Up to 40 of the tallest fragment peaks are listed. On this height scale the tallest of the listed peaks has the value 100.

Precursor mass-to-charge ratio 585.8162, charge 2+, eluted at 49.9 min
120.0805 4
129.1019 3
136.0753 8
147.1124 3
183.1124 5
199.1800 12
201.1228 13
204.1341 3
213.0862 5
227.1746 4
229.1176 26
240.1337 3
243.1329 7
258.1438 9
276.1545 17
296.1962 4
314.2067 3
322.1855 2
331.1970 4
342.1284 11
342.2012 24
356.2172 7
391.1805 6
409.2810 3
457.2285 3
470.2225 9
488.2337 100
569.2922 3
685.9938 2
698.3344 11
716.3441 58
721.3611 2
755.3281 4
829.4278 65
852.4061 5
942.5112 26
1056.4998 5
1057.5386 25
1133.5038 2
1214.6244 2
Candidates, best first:
- IDIIEVPDEK, probability 99%
Calculated monoisotopic mass: 1169.6180 Da
Mass error: -0.1 ppm
Measured neutral mass: 1169.618 Da
Residues the ladder does not order: E5-V6
Explained peaks: 147.1124 is y1, 276.1545 is y2, 391.1805 is y3, 488.2337 is y4, 716.3441 is y6, 829.4278 is y7, 942.5112 is y8, 1057.5386 is y9, 229.1176 is b2, 342.2012 is b3, 129.1019 is y1-H2O, 258.1438 is y2-H2O, 470.2225 is y4-H2O, 569.2922 is y5-H2O, 698.3344 is y6-H2O, 201.1228 is a2, 314.2067 is a3, 199.1800 is internal-II-CO, 213.0862 is internal-PD, 227.1746 is internal-II, 243.1329 is internal-IE, 342.1284 is internal-PDE, 356.2172 is internal-IIE

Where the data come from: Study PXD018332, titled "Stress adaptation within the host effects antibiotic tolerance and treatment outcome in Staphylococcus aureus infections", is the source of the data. The sample derives from Staphylococcus aureus. Sample details: extract: insoluble protein fraction, trypsin digest. Enzymatic digestion was performed using trypsin. Spectrometer: Q Exactive.